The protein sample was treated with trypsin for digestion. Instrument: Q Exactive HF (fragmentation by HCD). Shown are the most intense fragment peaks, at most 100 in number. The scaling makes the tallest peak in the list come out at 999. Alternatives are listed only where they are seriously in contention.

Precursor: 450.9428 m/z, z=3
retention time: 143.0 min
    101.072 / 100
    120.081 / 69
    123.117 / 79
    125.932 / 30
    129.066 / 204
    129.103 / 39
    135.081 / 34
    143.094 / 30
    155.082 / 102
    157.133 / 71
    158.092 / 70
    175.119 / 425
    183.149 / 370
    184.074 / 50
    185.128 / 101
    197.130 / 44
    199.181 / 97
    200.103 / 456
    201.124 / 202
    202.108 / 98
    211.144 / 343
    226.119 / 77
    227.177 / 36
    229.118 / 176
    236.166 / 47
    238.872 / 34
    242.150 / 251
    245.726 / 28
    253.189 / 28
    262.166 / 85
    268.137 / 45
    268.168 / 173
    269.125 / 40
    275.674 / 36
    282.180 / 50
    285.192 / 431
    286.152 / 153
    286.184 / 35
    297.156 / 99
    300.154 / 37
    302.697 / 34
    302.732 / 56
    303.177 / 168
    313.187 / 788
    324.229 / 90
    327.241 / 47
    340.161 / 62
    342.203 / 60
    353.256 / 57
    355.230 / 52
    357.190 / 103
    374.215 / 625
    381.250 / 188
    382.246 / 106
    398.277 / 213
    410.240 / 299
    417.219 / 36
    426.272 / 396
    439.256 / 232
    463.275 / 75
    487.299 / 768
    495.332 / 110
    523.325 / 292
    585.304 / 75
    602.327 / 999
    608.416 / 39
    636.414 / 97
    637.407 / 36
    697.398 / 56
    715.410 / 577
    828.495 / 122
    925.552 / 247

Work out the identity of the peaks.
a2: 101.072
b2: 129.066
int. AL-CO: 157.133
y1-NH3: 158.092
y1: 175.119
int. IP-CO: 183.149
int. AL: 185.128
int. LI-CO: 199.181
b3: 200.103
int. LD-CO: 201.124
int. IP: 211.144
int. LI: 227.177
int. LD: 229.118
int. GAL: 242.150
a4: 285.192
y2-NH3: 286.152
int. DLA: 300.154
y2: 303.177
b4: 313.187
int. LIP: 324.229
int. LLD: 342.203
y3-NH3: 357.190
y3: 374.215
a5: 398.277
b5: 426.272
int. PLLD: 439.256
y8(2+): 463.275
y4: 487.299
a6: 495.332
b6: 523.325
y5-NH3: 585.304
y5: 602.327
a7: 608.416
b7: 636.414
y6-H2O: 697.398
y6: 715.410
y7: 828.495
y8: 925.552

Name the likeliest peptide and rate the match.
AGALIPLLDLAQR (confidence 99%)

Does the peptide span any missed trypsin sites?
The peptide contains none.

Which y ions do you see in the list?
y1, y2, y3, y4, y5, y6, y7 and y8.

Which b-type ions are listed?
b2, b3, b4, b5, b6 and b7.